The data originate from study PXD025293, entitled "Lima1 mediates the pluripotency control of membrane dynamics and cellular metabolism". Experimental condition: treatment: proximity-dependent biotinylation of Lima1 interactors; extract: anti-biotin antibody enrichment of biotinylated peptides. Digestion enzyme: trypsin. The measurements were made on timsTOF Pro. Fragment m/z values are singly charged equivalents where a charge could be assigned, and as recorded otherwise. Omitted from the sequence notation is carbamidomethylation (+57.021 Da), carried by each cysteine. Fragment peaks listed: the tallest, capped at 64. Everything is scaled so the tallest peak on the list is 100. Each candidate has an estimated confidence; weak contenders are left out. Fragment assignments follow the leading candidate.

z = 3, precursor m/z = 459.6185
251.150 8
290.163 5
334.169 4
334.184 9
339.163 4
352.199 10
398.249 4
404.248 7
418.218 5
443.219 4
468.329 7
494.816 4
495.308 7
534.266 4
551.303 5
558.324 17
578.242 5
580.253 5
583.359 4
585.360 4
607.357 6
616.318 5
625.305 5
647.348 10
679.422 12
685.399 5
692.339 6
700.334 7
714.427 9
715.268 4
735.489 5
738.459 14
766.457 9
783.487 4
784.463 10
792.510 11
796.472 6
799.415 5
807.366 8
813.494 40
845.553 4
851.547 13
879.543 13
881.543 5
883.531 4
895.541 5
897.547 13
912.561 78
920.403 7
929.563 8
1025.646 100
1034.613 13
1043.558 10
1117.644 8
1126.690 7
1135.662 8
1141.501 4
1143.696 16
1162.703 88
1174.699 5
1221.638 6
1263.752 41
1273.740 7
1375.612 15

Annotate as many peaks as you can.
y4 (404.25), y6 (558.32), y7 (714.43), y8 (813.49), y9 (912.56), y10 (1025.65), y11 (1162.70), y12 (1263.75), b3 (352.20), b11 (1143.70), y8-NH3 (796.47), y8-H2O^2 (398.25), y9-NH3 (895.54), b3-H2O (334.18), b12-NH3^2 (607.36), int(HL) (251.15), int(LVVR) (468.33)

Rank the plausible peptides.
LTHLVVRPGLGSK, probability 99%

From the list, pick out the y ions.
y4, y6, y7, y8, y9, y10, y11 and y12.

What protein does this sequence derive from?
Chromodomain-helicase-DNA-binding protein 5 (Chd5, A2A8L1), residues 1170 to 1182 (other genes whose proteins hold it: 2).

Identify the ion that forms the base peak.
The ion y10 gives the peak at m/z 1025.646; it corresponds to the last 10 residues (LVVRPGLGSK), charge 1+.